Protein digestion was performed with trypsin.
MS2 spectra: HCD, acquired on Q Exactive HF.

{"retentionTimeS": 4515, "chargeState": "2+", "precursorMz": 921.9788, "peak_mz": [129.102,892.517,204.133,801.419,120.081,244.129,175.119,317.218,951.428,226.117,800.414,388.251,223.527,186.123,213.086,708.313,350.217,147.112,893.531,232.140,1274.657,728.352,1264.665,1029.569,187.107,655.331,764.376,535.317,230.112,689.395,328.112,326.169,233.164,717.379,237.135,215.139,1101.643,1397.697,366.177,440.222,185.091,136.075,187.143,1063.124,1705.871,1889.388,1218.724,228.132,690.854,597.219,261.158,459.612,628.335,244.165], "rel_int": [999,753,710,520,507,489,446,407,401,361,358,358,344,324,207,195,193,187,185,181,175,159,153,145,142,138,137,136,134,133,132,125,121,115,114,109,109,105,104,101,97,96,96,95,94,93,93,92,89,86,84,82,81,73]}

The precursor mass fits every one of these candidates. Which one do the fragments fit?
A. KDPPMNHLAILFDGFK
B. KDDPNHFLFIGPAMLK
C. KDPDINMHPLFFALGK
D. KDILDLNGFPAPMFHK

Answer: C
The b and y ion matches total 3 for A, 3 for B, 12 for C and 3 for D.

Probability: 0.99
Annotation:
147.112	y1
204.133	y2
317.218	y3
388.251	y4
535.317	y5
892.517	y8
1029.569	y9
1274.657	y11
800.414	y14 2+
244.129	b2
951.428	b8
728.352	b12 2+
129.102	y1-H2O
186.123	y2-H2O
187.107	y2-NH3
226.117	b2-H2O
185.091	int(DP-CO)
213.086	int(DP)
228.132	int(IN)
233.164	int(LF-CO)
261.158	int(LF)
326.169	int(PDI)
328.112	int(DPD)
366.177	int(FFA)
689.395	int(PLFFAL)
120.081	F immonium